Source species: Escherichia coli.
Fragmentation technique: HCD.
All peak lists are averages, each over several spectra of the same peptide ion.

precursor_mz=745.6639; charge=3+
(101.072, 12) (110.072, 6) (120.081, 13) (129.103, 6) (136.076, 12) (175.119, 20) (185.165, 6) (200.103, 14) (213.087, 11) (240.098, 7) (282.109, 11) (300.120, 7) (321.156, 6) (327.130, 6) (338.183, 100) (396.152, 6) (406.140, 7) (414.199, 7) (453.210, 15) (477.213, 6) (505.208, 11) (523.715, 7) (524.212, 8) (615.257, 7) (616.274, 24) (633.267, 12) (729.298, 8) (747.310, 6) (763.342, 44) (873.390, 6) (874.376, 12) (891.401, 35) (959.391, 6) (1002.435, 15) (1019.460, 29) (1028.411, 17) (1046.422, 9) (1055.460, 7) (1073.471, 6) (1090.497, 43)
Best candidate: TGSC[Carbamidomethyl]VQGGPDSVAQQFYDYR
Estimated confidence: 0.99
Close rivals: -
Molecular formula: C95H139N27O34S | Bonds covered: 14 of 19
Interpreted peaks:
101.07: imm(Q)
120.08: imm(F)
136.08: imm(Y)
175.12: y1
200.10: internal-AQ
213.09: internal-PD
282.11: internal-PDS-H2O
300.12: internal-PDS
321.16: y2-NH3
327.13: internal-GGPD
338.18: y2
406.14: b4
453.21: y3
477.21: a5
505.21: b5
615.26: b6-H2O
616.27: y4
633.27: b6
729.30: b8-H2O
747.31: b8
763.34: y5
873.39: y6-H2O
874.38: y6-NH3
891.40: y6
959.39: b10
1002.44: y7-NH3
1019.46: y7
1028.41: b11-H2O
1046.42: b11
1073.47: y8-NH3
1090.50: y8